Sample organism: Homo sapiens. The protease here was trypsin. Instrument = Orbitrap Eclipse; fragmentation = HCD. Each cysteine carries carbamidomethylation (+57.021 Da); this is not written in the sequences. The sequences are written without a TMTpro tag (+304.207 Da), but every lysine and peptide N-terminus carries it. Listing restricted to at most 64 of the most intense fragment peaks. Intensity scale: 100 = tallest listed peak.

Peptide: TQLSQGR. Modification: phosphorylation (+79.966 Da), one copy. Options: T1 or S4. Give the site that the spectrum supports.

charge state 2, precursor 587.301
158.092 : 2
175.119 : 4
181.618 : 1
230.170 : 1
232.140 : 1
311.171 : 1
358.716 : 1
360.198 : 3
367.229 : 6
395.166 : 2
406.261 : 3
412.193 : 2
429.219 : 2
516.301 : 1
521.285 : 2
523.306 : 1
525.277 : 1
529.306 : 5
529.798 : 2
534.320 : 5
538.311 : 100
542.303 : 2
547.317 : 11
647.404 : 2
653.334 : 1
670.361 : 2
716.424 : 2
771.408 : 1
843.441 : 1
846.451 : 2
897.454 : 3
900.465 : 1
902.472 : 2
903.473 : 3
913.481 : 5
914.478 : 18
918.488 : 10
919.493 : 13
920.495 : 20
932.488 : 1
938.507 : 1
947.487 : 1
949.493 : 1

The position is S4, as in TQLS(ph)QGR. b1+ at 406.261, b2+ at 534.320 and b3+ at 647.404 can be matched with the modification on S4, but not with it on T1.

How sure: 99%
Matched peaks:
158.092,y1-NH3+
175.119,y1+
232.140,y2+
360.198,y3+
406.261,b1+
429.219,y4-H3PO4+
534.320,b2+
538.311,p-H3PO4++
542.303,y5-H3PO4+
647.404,b3+
670.361,y6-H3PO4+
716.424,b4-H3PO4+